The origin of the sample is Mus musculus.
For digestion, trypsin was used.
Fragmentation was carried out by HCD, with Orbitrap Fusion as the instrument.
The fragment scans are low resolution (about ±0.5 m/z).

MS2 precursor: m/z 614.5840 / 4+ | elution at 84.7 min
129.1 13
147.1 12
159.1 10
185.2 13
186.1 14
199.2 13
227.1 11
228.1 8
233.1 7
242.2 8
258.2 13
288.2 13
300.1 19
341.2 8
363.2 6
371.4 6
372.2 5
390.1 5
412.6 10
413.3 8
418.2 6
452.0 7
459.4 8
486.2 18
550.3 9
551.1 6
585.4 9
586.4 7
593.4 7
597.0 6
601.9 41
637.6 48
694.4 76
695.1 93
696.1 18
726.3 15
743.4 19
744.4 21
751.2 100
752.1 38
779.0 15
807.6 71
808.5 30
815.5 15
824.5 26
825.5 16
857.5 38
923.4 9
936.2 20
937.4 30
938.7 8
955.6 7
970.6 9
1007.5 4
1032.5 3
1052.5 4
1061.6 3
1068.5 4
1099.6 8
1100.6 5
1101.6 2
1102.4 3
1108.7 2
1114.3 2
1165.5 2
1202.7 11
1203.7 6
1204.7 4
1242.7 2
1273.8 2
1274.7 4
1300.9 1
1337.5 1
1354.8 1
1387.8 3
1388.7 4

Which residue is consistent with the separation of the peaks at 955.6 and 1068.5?
The residue matching the gap of 112.9 is leucine or isoleucine (L/I), residue mass 113.1.

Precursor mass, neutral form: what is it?
Subtract 1.00728 from the m/z and multiply the result by 4: 2454.307 Da.

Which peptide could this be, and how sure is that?
NGQWVGTVLLNACEIIERPSKK
Estimated confidence: 99%
Other possibilities: none in contention

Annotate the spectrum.
129.1 -> y1-H2O | 147.1 -> y1 | 159.1 -> imm. W | 258.2 -> y2-NH3 | 300.1 -> b3 | 459.4 -> y4 | 486.2 -> b4 | 550.3 -> y9^2 | 601.9 -> y10^2 | 637.6 -> y11^2 | 694.4 -> y12^2 | 726.3 -> b7-NH3 | 743.4 -> b7 or b14^2 | 744.4 -> y6 | 751.2 -> y13^2 | 807.6 -> y14^2 | 824.5 -> b8-H2O | 825.5 -> b8-H2O M+1 | 857.5 -> y7 | 936.2 -> y17^2 | 955.6 -> b9 | 970.6 -> y8 | 1068.5 -> b10 | 1099.6 -> y9 | 1100.6 -> y9 M+1 | 1202.7 -> y10 | 1203.7 -> y10 M+1 | 1273.8 -> y11 | 1387.8 -> y12

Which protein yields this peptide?
Oxysterol-binding protein-related protein 8 (Osbpl8, B9EJ86), residues 184 to 205.

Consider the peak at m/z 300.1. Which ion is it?
The peak at m/z 300.1 belongs to b3, i.e. the first 3 residues (NGQ), charge 1+.

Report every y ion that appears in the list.
y1, y4, y6, y7, y8, y9, y10, y11, y12, y13, y14 and y17.

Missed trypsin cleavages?
Yes, 1; the enzyme did not cut after K21.